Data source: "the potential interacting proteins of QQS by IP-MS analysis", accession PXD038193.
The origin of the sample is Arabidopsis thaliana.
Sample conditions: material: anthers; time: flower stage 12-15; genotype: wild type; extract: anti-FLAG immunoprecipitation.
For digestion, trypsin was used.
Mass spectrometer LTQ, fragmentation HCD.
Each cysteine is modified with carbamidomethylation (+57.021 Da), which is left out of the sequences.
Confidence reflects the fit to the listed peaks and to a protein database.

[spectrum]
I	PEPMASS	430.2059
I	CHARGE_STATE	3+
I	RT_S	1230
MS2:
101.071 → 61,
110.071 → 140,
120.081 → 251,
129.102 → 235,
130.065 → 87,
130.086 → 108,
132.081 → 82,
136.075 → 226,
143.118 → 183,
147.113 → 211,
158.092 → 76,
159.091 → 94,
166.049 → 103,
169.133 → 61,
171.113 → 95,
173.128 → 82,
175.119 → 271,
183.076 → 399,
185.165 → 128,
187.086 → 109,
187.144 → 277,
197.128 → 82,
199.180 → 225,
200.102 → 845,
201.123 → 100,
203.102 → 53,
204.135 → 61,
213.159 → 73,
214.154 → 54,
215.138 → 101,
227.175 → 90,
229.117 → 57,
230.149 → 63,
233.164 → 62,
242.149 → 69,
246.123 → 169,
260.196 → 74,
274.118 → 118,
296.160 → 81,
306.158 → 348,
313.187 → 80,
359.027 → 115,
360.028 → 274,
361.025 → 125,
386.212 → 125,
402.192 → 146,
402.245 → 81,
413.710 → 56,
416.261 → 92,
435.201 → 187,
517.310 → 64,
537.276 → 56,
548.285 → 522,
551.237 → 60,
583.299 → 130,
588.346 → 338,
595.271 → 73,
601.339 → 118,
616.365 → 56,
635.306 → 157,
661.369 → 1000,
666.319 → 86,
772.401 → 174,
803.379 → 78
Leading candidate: VAWEHEQFSR 99%
PTMs: none | Elemental formula: C58H81N17O17 | Backbone bonds with an ion: 6 of 9 | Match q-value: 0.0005
Explained peaks:
imm(Q): 101.07
imm(H): 110.07
imm(F): 120.08
a(2): 143.12
y(1)-NH3: 158.09
imm(W): 159.09
b(2): 171.11
y(1): 175.12
y(6)(2+): 402.19
y(4): 537.28
y(8)-NH3(2+): 551.24
y(9)(2+): 595.27
y(5): 666.32
y(6): 803.38